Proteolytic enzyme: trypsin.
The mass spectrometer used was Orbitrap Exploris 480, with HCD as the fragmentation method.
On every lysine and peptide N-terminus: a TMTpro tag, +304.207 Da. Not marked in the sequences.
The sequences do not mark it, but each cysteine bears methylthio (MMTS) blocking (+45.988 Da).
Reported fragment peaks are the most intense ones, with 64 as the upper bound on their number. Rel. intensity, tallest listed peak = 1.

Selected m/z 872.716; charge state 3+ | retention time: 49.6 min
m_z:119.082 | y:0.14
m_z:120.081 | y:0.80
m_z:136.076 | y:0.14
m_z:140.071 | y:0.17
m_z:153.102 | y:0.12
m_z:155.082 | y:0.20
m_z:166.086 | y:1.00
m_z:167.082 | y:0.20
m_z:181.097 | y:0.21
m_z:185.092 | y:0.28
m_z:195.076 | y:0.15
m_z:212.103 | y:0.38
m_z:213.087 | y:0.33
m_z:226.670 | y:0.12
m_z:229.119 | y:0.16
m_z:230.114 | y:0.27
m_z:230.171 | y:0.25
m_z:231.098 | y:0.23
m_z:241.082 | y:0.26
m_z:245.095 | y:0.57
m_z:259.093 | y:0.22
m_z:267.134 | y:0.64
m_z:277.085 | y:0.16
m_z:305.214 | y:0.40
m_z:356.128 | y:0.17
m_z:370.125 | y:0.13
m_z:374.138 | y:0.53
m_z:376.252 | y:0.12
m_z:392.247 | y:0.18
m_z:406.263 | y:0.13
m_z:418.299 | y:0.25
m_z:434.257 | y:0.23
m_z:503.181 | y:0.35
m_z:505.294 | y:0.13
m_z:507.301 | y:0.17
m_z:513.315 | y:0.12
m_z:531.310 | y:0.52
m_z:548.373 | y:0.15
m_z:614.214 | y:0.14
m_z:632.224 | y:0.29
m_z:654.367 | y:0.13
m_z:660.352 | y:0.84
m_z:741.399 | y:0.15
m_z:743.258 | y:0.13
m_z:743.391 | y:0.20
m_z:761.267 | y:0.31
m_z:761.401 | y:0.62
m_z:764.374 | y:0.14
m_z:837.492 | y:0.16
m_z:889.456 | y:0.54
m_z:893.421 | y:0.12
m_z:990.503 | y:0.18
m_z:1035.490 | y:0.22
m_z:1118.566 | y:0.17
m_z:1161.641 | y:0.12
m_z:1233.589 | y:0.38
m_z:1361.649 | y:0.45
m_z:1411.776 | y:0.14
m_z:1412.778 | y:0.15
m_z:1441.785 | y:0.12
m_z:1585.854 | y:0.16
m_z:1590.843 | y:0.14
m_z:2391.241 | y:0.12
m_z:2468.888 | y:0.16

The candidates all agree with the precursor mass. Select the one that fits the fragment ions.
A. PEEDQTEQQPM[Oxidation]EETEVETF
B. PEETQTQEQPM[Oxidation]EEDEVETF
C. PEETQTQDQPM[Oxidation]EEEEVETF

It is C, PEETQTQDQPM[Oxidation]EEEEVETF. Count of matched b and y ions: 4 for A, 8 for B and 10 for C.

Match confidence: very strong
Matched peaks: 120.08 immonium F, 166.09 y1, 267.13 y2, 305.21 cleaved tag, 356.13 internal PM[Oxidation]E-H2O, 374.14 internal PM[Oxidation]E, 503.18 internal PM[Oxidation]EE, 531.31 b2, 632.22 internal PM[Oxidation]EEE, 660.35 b3, 743.39 b4-H2O, 761.27 internal PM[Oxidation]EEEE, 761.40 b4, 889.46 b5, 990.50 b6, 1118.57 b7, 1233.59 b8, 1361.65 b9